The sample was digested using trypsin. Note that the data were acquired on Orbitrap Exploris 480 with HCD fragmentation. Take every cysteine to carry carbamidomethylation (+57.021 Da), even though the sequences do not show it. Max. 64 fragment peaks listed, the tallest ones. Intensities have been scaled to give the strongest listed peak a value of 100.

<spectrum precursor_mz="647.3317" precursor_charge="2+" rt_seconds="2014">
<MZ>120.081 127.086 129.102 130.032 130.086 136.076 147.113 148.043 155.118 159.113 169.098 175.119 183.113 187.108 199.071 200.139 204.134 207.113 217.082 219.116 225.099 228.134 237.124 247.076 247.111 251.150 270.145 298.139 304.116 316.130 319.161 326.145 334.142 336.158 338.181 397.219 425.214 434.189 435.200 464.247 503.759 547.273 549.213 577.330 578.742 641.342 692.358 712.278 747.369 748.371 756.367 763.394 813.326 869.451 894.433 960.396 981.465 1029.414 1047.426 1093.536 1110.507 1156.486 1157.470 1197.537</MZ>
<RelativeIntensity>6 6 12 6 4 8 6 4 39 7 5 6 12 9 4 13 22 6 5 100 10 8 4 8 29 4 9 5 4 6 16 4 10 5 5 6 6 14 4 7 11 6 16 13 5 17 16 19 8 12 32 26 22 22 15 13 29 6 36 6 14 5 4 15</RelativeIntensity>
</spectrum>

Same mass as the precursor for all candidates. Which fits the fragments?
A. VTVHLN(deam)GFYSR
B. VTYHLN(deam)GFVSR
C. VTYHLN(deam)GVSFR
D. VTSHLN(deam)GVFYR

Answer: D

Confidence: high
Identified fragments:
y6: 756.37
y7: 869.45
y5: 641.34
b2-H2O: 183.11
y8++: 503.76
b3-H2O: 270.15
Y immonium: 136.08
y1: 175.12
F immonium: 120.08
b4: 425.21
y9++: 547.27
y9: 1093.54
a4: 397.22
y2: 338.18